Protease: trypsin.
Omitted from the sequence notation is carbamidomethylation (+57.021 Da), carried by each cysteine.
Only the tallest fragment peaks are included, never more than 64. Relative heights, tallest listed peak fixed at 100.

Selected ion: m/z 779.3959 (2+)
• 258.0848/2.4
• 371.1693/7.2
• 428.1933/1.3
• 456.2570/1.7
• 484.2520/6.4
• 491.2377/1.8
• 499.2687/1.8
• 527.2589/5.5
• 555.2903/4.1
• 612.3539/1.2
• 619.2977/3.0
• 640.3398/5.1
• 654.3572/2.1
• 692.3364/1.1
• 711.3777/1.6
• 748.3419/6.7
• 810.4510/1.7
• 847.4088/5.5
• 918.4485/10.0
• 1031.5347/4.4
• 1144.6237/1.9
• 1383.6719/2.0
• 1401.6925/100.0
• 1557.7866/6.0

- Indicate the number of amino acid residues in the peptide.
  15 residues in total.

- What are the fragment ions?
  y(5) (491.2377) | y(6) +Q (619.2977) | y(7) +E (748.3419) | y(8) +V (847.4088) | y(9) +A (918.4485) | y(10) +I (1031.5347) | y(11) +L (1144.6237) | y(13) +PC (1401.6925) | b(5) (527.2589) | b(6) +I (640.3398) | b(7) +A (711.3777) | b(8) +V (810.4510) | y(13)-H2O (1383.6719) | y(13)-H2O++ (692.3364) | a(5) (499.2687) | prec (1557.7866) | internal PCL (371.1693) | internal PCLI (484.2520) | internal PCLIA (555.2903) | internal PCLIAV (654.3572)

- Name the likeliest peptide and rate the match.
  GVPCLIAVEQDATGK (confidence 0.99)

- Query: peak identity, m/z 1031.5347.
  The peak at m/z 1031.5347 is y(10): the last 10 residues (IAVEQDATGK), charge 1+.

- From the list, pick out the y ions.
  y5, y6, y7, y8, y9, y10, y11 and y13.